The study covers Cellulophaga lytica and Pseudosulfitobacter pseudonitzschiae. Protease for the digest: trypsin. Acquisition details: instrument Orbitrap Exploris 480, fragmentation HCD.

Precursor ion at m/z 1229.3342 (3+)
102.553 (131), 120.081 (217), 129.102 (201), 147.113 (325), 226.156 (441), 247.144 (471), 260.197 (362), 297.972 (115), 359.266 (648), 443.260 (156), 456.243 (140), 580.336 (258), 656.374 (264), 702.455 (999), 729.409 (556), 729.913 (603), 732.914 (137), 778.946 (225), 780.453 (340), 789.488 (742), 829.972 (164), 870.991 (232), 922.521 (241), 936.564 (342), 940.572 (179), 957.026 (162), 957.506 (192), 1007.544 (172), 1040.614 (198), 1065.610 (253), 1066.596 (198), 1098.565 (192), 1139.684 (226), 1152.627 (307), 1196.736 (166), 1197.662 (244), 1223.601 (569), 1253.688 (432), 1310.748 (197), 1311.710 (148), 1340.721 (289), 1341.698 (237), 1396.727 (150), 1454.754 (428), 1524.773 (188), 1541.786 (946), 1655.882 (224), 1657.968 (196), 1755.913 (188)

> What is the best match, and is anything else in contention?
- FVIPKPASVTVGNFVTTTATISNSTSEFSPFVVLK: 99%

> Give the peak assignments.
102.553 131 unassigned
120.081 217 F immonium
129.102 201 y1-H2O
147.113 325 y1
226.156 441 internal-PK
247.144 471 b2
260.197 362 y2
297.972 115 unassigned
359.266 648 y3
443.260 156 unassigned
456.243 140 internal-PASVT
580.336 258 unassigned
656.374 264 unassigned
702.455 999 y6
729.409 556 b14++
729.913 603 b14++ isotope
732.914 137 unassigned
778.946 225 b15++
780.453 340 unassigned
789.488 742 y7
829.972 164 unassigned
870.991 232 b17-H2O++
922.521 241 unassigned
936.564 342 y8
940.572 179 unassigned
957.026 162 b19-H2O++
957.506 192 unassigned
1007.544 172 unassigned
1040.614 198 b10
1065.610 253 unassigned
1066.596 198 unassigned
1098.565 192 unassigned
1139.684 226 b11
1152.627 307 y10
1196.736 166 unassigned
1197.662 244 unassigned
1223.601 569 unassigned
1253.688 432 y11
1310.748 197 b13
1311.710 148 unassigned
1340.721 289 y12
1341.698 237 unassigned
1396.727 150 unassigned
1454.754 428 y13
1524.773 188 unassigned
1541.786 946 y14
1655.882 224 unassigned
1657.968 196 unassigned
1755.913 188 y16

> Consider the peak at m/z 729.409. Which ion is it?
The peak at m/z 729.409 is the ion b14++, which here means the first 14 residues (FVIPKPASVTVGNF), charge 2+.

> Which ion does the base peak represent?
The signal at m/z 702.455 is annotated y6: the last 6 residues (PFVVLK), charge 1+.